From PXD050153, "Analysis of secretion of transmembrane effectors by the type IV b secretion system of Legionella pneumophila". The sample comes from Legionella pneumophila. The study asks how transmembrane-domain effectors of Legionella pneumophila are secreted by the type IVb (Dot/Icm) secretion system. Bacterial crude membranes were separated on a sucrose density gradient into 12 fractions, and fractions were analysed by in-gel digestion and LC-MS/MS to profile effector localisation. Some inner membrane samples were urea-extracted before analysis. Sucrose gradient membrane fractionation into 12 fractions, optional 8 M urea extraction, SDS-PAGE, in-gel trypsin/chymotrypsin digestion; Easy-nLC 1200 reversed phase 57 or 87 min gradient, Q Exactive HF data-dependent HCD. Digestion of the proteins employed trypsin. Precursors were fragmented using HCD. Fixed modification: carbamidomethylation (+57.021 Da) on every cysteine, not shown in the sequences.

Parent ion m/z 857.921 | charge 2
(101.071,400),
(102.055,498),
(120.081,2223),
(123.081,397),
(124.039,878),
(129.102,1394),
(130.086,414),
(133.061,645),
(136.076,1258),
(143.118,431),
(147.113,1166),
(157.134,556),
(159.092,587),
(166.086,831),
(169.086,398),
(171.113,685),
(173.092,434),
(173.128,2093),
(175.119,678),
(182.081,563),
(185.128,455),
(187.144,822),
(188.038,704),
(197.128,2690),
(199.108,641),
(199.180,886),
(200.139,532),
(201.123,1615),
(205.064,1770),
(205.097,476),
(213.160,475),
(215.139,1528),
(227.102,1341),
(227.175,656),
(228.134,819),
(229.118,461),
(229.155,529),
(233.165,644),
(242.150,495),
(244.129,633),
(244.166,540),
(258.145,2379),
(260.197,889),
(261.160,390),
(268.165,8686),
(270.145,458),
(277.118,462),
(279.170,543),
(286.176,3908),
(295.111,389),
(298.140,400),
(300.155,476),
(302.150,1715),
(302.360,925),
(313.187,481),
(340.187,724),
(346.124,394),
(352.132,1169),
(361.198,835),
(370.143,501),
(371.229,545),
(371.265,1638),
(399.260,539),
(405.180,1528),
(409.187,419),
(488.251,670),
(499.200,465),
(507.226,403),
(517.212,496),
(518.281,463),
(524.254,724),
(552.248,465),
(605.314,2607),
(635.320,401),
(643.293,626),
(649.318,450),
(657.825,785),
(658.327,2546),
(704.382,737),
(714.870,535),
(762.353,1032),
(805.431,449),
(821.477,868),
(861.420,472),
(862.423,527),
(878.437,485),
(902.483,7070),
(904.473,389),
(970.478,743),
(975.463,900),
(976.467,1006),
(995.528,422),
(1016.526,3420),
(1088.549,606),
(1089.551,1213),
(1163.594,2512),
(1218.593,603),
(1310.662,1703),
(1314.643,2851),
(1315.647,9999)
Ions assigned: 147.113 is y1 +K, 260.197 is y2 +I, 518.281 is y4 +EE, 605.314 is y5 +S, 704.382 is y6 +V, 805.431 is y7 +T, 902.483 is y8 +P, 1016.526 is y9 +N, 1163.594 is y10 +F, 1310.662 is y11 +F, 201.123 is b2 +SL, 258.145 is b3 +G, 405.180 is b4 +M[+15.9949], 552.248 is b5 +F, 129.102 is y1-H2O, 130.086 is y1-NH3, 371.229 is y3-H2O, 488.251 is b5-CH4SO, 635.320 is b6-CH4SO, 173.128 is a2, 524.254 is a5, 346.124 is int. SEE, 352.132 is int. GM[+15.9949]F, 409.187 is int. FFN, 499.200 is int. GM[+15.9949]FF, 643.293 is int. PTVSEE, 102.055 is E immonium, 120.081 is F immonium
Rank 1: SLGM[+15.9949]FFNPTVSEEIK
Certainty: 0.90
Close rivals: SLGM[+15.9949]FFNPTVSEELK - 0.10
Leucine and isoleucine cannot be told apart here.
Modified residues: oxidation on M4
Elemental formula: C77H119N17O25S
Calculated mass: 1713.8284 Da
Bond coverage: 12 of 14
Measured neutral mass: 1713.827 Da
Probable co-eluting peptide: ITALPELNVNSAEWR (2+), giving 175.119 is y1, 215.139 is b2, 286.176 is b3, 361.198 is y2, 399.260 is b4, 762.353 is y6, 861.420 is y7, 975.463 is y8, 1088.549 is y9, 1314.643 is y11